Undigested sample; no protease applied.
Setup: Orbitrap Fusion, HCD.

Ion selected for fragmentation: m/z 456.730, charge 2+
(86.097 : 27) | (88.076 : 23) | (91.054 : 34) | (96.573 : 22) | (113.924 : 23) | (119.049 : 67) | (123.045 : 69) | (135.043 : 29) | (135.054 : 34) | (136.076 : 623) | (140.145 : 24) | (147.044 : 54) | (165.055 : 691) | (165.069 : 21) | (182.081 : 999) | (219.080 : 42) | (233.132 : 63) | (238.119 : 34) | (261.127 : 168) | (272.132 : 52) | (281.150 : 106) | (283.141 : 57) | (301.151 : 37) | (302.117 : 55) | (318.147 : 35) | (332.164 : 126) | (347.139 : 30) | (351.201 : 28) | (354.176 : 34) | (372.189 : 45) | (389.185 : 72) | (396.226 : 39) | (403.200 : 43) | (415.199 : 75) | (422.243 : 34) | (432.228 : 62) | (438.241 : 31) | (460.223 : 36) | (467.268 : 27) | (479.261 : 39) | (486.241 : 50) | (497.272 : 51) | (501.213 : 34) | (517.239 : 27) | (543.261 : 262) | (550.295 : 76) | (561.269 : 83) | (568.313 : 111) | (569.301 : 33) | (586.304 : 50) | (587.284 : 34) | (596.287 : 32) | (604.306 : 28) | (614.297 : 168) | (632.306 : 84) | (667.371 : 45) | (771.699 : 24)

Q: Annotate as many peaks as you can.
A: 182.081: y1; 281.150: y2; 261.127: b2; 332.164: b3; 389.185: b4; 460.223: b5; 561.269: b6; 632.306: b7; 396.226: b5-CH4SO; 497.272: b6-CH4SO; 543.261: b6-H2O; 568.313: b7-CH4SO; 614.297: b7-H2O; 233.132: a2; 432.228: a5; 301.151: int. AGAT; 86.097: immonium L/I; 136.076: immonium Y

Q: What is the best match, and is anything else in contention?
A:
1. M(ox)LAGATAVY: 99%

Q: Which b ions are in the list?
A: b2, b3, b4, b5, b6 and b7.

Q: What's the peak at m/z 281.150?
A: m/z 281.150 corresponds to y2, i.e. the last 2 residues (VY), charge 1+.

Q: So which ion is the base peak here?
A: The m/z 182.081 peak is y1, meaning the last residue (Y), charge 1+.